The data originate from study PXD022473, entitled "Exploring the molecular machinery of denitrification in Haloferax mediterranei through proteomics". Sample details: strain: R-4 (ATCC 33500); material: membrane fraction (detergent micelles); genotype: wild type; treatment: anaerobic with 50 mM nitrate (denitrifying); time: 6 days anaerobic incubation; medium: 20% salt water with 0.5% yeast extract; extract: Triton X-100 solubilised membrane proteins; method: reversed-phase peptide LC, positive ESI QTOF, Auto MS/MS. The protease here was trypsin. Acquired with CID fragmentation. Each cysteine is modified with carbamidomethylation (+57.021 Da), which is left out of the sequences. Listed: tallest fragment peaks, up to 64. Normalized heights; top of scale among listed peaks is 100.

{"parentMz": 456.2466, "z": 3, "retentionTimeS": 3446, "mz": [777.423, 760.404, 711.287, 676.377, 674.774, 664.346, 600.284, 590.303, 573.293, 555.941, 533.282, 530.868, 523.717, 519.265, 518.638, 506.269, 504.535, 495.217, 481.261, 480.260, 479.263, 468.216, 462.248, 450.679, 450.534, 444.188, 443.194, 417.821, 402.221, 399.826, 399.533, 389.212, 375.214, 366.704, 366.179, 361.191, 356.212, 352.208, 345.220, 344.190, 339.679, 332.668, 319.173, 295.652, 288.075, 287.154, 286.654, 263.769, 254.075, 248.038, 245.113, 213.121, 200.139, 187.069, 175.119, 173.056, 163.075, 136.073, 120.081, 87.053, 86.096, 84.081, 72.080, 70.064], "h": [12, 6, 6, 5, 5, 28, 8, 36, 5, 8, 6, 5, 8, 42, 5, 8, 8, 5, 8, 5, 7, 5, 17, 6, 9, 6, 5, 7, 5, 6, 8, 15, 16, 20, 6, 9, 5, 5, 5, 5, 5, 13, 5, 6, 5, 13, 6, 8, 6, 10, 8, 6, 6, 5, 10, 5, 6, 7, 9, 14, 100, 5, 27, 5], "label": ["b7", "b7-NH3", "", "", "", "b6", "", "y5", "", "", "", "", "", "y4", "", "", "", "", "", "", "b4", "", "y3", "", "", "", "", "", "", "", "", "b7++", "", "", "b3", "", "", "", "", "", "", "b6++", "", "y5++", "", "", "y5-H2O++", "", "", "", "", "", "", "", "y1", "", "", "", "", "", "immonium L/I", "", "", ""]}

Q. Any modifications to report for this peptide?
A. Nope.

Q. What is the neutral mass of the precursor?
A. With 1.00728 as the proton mass, (m/z − 1.00728) × 3 = 1365.718 Da.

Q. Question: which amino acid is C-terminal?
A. Arginine, symbol R.

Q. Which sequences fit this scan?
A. IDHLANIAGTWR
Confidence in the match: confident, 99%
Alternative assignments: none

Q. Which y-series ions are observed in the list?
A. y1, y3, y4 and y5.

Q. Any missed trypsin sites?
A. Zero missed sites.